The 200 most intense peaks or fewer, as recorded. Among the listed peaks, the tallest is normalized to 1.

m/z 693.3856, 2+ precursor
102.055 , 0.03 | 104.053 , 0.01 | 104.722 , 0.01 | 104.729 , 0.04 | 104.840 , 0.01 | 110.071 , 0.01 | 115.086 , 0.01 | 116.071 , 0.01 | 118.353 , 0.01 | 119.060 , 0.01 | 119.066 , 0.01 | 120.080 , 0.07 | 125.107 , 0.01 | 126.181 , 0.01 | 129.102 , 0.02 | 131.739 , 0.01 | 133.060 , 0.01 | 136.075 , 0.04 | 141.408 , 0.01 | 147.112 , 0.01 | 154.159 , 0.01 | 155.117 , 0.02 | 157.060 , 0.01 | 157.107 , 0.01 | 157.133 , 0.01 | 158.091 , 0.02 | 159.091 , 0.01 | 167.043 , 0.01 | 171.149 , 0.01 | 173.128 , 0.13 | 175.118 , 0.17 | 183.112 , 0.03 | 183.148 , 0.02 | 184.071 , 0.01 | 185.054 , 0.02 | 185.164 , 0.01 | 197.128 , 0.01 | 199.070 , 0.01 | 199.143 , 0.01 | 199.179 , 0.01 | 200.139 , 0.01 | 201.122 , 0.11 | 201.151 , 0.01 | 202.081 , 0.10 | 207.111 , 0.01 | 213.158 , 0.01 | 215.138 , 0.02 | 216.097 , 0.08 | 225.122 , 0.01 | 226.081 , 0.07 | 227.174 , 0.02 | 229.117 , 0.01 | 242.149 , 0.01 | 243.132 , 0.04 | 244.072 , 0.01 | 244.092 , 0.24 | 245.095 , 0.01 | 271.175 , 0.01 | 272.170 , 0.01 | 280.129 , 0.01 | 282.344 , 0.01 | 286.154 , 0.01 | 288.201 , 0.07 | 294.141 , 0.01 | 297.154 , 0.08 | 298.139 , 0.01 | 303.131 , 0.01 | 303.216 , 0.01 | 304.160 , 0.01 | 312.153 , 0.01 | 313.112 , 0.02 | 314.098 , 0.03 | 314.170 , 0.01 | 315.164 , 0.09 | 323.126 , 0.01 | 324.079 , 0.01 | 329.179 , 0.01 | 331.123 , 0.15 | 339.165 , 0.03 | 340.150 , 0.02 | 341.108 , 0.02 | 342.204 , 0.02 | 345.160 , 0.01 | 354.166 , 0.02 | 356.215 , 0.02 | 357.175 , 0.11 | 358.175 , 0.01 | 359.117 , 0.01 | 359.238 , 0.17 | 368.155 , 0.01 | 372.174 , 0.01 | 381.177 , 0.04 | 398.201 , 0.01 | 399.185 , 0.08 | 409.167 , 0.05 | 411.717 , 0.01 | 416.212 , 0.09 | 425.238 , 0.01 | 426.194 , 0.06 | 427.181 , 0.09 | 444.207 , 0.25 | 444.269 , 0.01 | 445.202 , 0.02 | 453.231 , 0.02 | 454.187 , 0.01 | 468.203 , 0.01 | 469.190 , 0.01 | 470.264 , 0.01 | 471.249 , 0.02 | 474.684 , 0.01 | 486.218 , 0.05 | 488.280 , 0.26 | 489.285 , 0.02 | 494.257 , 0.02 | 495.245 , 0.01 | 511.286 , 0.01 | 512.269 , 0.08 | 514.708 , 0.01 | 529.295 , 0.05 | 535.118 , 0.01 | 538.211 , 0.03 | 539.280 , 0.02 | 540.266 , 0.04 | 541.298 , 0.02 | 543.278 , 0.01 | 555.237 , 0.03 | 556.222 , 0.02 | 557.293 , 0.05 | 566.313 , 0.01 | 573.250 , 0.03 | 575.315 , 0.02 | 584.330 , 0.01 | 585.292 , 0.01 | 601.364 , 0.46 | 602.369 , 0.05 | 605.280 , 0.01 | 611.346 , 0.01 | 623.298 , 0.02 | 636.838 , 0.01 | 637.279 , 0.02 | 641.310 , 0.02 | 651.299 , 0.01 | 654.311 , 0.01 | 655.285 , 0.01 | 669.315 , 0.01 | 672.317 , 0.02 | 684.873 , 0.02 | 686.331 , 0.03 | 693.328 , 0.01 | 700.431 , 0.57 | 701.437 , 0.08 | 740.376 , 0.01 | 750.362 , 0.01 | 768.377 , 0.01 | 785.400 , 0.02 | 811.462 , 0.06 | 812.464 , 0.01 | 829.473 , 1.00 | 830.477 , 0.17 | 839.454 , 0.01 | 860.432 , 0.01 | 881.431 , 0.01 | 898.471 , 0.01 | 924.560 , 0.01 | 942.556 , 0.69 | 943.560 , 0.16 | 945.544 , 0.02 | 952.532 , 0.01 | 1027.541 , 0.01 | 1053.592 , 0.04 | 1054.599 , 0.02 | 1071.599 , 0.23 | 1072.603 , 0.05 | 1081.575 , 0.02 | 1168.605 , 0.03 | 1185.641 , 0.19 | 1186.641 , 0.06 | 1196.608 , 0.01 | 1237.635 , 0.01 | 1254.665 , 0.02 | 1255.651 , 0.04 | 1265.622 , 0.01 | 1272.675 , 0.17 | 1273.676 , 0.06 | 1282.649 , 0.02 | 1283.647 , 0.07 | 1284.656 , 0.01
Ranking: {"LSNELEVLEALR": "99%"}
Elemental formula: C60H104N16O21; Calculated mass: 1384.7562 Da; Explained intensity: 80%; Cleavages seen: 11 of 11; Observed mass: 1384.757 Da; Residues the ladder does not order: none
Peak assignments:
  175.118 y1
  288.201 y2
  359.238 y3
  488.280 y4
  601.364 y5
  700.431 y6
  829.473 y7
  942.556 y8
  1071.599 y9
  1185.641 y10
  1272.675 y11
  636.838 y11++
  201.122 b2
  315.164 b3
  444.207 b4
  557.293 b5
  686.331 b6
  785.400 b7
  157.107 y1-H2O
  158.091 y1-NH3
  271.175 y2-NH3
  471.249 y4-NH3
  342.204 y6-NH3++
  811.462 y7-H2O
  1053.592 y9-H2O
  1168.605 y10-NH3
  1254.665 y11-H2O
  1255.651 y11-NH3
  183.112 b2-H2O
  297.154 b3-H2O
  298.139 b3-NH3
  426.194 b4-H2O
  427.181 b4-NH3
  539.280 b5-H2O
  540.266 b5-NH3
  768.377 b7-NH3
  173.128 a2
  416.212 a4
  529.295 a5
  684.873 precursor-NH3++
  184.071 SN-H2O internal
  185.164 VL-CO internal
  202.081 SN internal
  213.158 VL internal
  215.138 EL-CO internal
  216.097 NE-CO internal
  225.122 EL-H2O internal
  226.081 NE-H2O internal
  229.117 EV internal
  243.132 EL internal
  244.092 NE internal
  313.112 SNE-H2O internal
  314.170 LEA internal
  331.123 SNE internal
  339.165 NEL-H2O internal
  354.166 ELE-H2O internal
  357.175 NEL internal
  372.174 ELE internal
  486.218 NELE internal
  102.055 E immonium
  245.095 NE internal isotope
  358.175 NEL internal isotope
  489.285 y4 isotope
  602.369 y5 isotope
  701.437 y6 isotope
  812.464 y7-H2O isotope
  830.477 y7 isotope
  943.560 y8 isotope
  1054.599 y9-H2O isotope
  1072.603 y9 isotope
  1186.641 y10 isotope
  1273.676 y11 isotope

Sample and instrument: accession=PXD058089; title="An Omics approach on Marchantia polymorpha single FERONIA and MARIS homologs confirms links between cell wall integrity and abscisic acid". This sample is of Marchantia polymorpha origin. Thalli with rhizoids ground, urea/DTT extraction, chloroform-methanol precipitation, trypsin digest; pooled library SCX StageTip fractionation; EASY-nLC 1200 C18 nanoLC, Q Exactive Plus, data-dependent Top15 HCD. Experimental condition: run type: fraction series; material: thallus with rhizoids; pooled conditions: Tak-1, Tak-2, Mpfer-1, Mpmri-1; extract: strong cation exchange fractionation; fraction: SCX fraction 8. The digesting enzyme was trypsin. The instrument in this experiment was Q Exactive Plus; ions were fragmented by HCD.